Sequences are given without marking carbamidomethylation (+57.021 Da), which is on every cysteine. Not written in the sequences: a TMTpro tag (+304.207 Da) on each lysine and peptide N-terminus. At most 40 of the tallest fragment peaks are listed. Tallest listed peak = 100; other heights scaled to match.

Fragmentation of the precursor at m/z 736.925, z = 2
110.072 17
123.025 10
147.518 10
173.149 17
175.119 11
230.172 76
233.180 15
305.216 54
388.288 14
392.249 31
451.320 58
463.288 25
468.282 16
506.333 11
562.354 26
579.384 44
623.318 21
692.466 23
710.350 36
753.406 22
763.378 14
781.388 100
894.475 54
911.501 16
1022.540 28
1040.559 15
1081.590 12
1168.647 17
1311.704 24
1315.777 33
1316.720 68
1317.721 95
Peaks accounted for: whole tag (305.216), b(1) (392.249), y(1) (451.320), b(2) (463.288), y(2)-NH3 (562.354), y(2) (579.384), b(3) (623.318), y(3) (692.466), b(4) (710.350), b(5)-H2O (763.378), b(5) (781.388), b(6) (894.475), b(7) (1022.540), y(7) (1081.590)
Peptide matches: {"SACSAIQK": "almost certain, 99%"}
Modified residues: only the fixed ones; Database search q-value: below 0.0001; From protein: von Willebrand factor A domain-containing protein 5A (Vwa5a, Q99KC8); Position in protein: 657-664; Organism: Mus musculus; Neutral mass: 1471.835 Da

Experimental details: Species: Mus musculus. Recorded for this sample: material: medial prefrontal cortex. The protein sample was treated with trypsin for digestion. MS/MS acquired on Orbitrap Fusion Lumos.